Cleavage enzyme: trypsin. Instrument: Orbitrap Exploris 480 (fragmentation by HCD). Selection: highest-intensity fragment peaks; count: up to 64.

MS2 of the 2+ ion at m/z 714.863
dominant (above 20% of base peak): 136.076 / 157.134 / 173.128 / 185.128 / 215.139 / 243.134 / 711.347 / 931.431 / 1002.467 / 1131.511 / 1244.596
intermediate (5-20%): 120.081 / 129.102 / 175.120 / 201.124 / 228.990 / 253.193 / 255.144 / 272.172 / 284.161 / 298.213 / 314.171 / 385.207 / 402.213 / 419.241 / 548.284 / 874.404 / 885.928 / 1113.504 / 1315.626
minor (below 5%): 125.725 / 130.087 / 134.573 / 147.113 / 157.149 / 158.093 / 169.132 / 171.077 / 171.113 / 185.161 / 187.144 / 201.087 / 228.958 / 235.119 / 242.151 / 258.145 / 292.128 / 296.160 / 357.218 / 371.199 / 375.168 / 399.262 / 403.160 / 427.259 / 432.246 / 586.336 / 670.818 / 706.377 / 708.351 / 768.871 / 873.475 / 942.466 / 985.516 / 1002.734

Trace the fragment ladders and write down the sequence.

The precursor ion (m/z 714.863, charge 2+) has a neutral mass of 1427.711 Da.

Series: y; read from: C-terminus; start: water plus a proton (19.018):
y1 175.120: +156.102 = R
y2 272.172: +97.052 = P
y3 419.241: +147.069 = F
y4 548.284: +129.043 = E
y5 711.347: +163.063 = Y
y6 874.404: +163.057 = Y
y7 931.431: +57.027 = G
y8 1002.467: +71.036 = A
y9 1131.511: +129.044 = E
y10 1244.596: +113.085 = L/I
y11 1315.626: +71.030 = A
Spacing between the final y ion and MH+: 113.09 = L/I

b series, read from the N-terminus, starting from a proton (1.007):
b2 185.128: +184.121 = a gap that may be A + L/I (this step gives no order)
b3 298.213: +113.085 = L/I
b4 427.259: +129.046 = E

The spectrum matches IALEAGYYEFPR, whose calculated mass is 1427.709 Da. The mass differences alone cannot distinguish L from I.

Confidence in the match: high
Labelled peaks:
175.120: y_1+
272.172: y_2+
419.241: y_3+
548.284: y_4+
711.347: y_5+
874.404: y_6+
931.431: y_7+
1002.467: y_8+
1131.511: y_9+
1244.596: y_10+
1315.626: y_11+
185.128: b_2+
298.213: b_3+
427.259: b_4+
158.093: y_1-NH3+
255.144: y_2-NH3+
402.213: y_3-NH3+
1113.504: y_9-H2O+
157.134: a_2+
399.262: a_4+
201.087: int(EA)
215.139: int(LE-CO)
243.134: int(LE)
292.128: int(AGY)
296.160: int(ALE-H2O)
314.171: int(ALE)
385.207: int(ALEA)
120.081: F immonium
136.076: Y immonium